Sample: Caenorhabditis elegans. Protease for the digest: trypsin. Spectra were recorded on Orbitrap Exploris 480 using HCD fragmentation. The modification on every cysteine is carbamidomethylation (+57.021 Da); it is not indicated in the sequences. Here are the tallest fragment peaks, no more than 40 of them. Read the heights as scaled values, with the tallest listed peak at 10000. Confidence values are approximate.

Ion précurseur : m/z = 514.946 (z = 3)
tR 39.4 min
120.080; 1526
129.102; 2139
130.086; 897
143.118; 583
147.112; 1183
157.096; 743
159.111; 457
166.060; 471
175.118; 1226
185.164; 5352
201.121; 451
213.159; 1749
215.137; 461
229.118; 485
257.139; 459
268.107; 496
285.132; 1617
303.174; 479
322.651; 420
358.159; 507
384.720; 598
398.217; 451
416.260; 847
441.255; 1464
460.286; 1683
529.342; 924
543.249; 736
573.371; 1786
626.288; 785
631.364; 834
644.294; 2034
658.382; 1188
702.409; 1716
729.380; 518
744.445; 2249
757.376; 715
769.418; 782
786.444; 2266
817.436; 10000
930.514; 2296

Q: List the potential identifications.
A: SRPSDTIQELIQR (prob. 0.99)

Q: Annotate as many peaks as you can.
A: 786.444 is y6 | 644.294 is b6 | 441.255 is y7-H2O(2+) | 175.118 is y1 | 658.382 is y5 | 529.342 is y4 | 416.260 is y3 | 626.288 is b6-H2O | 769.418 is y6-NH3 | 543.249 is b5 | 757.376 is b7 | 384.720 is y6-H2O(2+) | 729.380 is a7 | 303.174 is y2 | 322.651 is b6(2+)